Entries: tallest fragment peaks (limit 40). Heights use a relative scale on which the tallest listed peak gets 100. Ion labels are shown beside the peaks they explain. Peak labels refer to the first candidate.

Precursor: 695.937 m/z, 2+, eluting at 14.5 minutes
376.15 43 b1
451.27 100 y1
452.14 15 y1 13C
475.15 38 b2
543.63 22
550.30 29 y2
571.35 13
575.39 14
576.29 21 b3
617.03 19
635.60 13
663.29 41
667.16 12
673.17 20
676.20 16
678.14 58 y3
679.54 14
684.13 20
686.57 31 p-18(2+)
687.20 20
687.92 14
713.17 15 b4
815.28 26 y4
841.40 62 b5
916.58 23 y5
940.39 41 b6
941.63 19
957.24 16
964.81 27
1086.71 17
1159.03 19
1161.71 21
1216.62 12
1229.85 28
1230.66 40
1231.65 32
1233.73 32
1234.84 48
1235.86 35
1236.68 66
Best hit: (+304.21)-AVTHQVK(+304.21)
Estimated confidence: firm, 99%
Alternative assignments: none
Mods: a TMTpro tag on the N-terminus and a TMTpro tag on K7; Monoisotopic mass: 1389.8589 Da; Share of listed intensity explained: 44%; From protein: Zinc finger CCCH domain-containing protein 15 (Zc3h15, Q3TIV5); Taxon: Mus musculus; Order not fixed by the main ion series: none

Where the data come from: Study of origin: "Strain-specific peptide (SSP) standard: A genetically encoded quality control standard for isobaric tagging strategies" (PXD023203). The sample was prepared from Mus musculus. Cleavage enzyme: trypsin. Fragmentation was carried out by CID, with Orbitrap Eclipse as the instrument. The fragment scans are low resolution (about ±0.5 m/z).